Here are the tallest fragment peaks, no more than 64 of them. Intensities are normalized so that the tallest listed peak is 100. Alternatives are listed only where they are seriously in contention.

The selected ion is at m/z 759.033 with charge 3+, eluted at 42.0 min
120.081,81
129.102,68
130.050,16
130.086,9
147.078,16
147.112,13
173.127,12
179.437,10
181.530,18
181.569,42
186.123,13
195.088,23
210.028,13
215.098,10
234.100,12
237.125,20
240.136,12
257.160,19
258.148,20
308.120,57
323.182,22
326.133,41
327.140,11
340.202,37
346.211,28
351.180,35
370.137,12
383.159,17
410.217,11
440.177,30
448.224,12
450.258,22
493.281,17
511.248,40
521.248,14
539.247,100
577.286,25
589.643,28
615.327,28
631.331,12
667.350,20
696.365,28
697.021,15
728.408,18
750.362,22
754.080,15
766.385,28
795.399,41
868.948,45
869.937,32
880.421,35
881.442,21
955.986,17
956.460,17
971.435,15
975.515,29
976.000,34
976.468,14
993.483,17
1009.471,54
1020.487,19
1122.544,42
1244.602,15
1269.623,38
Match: GMHGGVPGGKQFIENGSEFAQK (confident)
Chemical formula: C99H151N29O31S
Calculated monoisotopic mass: 2274.0852 Da
Cleavages seen: 12 of 21
Protein match: Extracellular glycoprotein lacritin (LACRT, Q9GZZ8)
Position in protein: 105-126
Precursor neutral mass: 2274.077 Da
Order not fixed by the main ion series: G1-H3, P7-Q11, G16-E18, A20-Q21
Fragment annotation: imm(F) = 120.081, y1-H2O = 129.102, y1-NH3 = 130.086, y1 = 147.112, int. HG = 195.088, y2-NH3 = 258.148, b3-H2O = 308.120, b3 = 326.133, int. PGGK = 340.202, y3 = 346.211, int. HGGV = 351.180, b4 = 383.159, b5 = 440.177, y4 = 493.281, a6 = 511.248, b6 = 539.247, b12 2+ = 577.286, int. PGGKQF = 615.327, y7 = 766.385, y16 2+ = 868.948, y8 = 880.421, b19-H2O 2+ = 956.460, y19 2+ = 975.515, y9 = 1009.471, y10 = 1122.544, y11 = 1269.623

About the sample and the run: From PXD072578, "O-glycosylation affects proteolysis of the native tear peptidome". The sample originates from Homo sapiens. Endogenous (native) tear fluid peptides were profiled to characterise circulating O-glycopeptides and how O-glycan proximity affects proteolytic cleavage. Tear fluid from two individual donors and one pooled sample was analysed label-free without enzymatic digestion. A protease was not used on the sample before the peptides were measured. Mass spectrometer: Orbitrap Eclipse. Fragmentation method: HCD.